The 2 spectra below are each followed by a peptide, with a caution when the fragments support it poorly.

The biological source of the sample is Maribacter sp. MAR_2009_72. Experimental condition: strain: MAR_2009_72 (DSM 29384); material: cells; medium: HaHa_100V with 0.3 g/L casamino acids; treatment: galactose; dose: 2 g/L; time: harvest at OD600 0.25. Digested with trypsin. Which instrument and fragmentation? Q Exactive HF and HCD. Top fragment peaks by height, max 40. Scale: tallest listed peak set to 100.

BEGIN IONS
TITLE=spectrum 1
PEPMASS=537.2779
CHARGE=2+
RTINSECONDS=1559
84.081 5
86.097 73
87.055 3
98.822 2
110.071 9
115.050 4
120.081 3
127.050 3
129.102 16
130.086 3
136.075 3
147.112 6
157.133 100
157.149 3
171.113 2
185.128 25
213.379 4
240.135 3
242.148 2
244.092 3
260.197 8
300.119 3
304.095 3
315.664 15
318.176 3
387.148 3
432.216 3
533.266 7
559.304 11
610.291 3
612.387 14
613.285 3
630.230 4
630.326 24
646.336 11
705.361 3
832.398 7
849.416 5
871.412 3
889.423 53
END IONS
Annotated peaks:
mz,ion
147.112,y_1 +K
260.197,y_2 +I
559.304,y_5 +PSD
646.336,y_6 +S
832.398,y_8 +GE
889.423,y_9 +G
185.128,b_2 +AI
242.148,b_3 +G
129.102,y_1-H2O
130.086,y_1-NH3
871.412,y_9-H2O
157.133,a_2
87.055,internal GG-CO
115.050,internal GG
171.113,internal IG
244.092,internal GGE
300.119,internal PSD
387.148,internal SPSD
84.081,immonium K-NH3
86.097,immonium L/I
First choice: AIGGESPSDIK, more likely than not; else ALGGESPSDIK, less likely
Likely also present: GNTVHTIGSLPTNGNK (3+, m/z 537.28): y_3 318.176, y_4 432.216, y_5 533.266, b_6 610.291

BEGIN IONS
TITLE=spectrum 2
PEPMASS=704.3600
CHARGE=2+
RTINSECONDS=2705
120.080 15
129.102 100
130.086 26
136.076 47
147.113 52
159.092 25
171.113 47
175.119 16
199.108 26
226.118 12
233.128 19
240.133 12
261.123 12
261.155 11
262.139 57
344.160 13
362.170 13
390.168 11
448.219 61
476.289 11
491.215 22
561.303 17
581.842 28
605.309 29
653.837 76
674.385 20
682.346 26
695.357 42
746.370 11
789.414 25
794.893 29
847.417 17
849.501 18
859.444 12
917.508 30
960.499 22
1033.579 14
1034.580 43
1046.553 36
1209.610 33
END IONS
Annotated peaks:
mz,ion
147.113,y_1 +K
262.139,y_2 +D
448.219,y_3 +W
561.303,y_4 +I
674.385,y_5 +L
789.414,y_6 +D
917.508,y_7 +K
1046.553,y_8 +E
1209.610,y_9 +Y
605.309,y_9^2+
653.837,y_10^2+ +P
199.108,b_2 +TP
362.170,b_3 +Y
491.215,b_4 +E
847.417,b_7 +KDL
960.499,b_8 +I
129.102,y_1-H2O
130.086,y_1-NH3
344.160,b_3-H2O
171.113,a_2
695.357,precursor-H2O^2+
233.128,internal PY-CO
261.123,internal PY
390.168,internal PYE
746.370,internal PYEKDL
136.076,immonium Y
159.092,immonium W
First choice: TPYEKDLIWDK, almost certain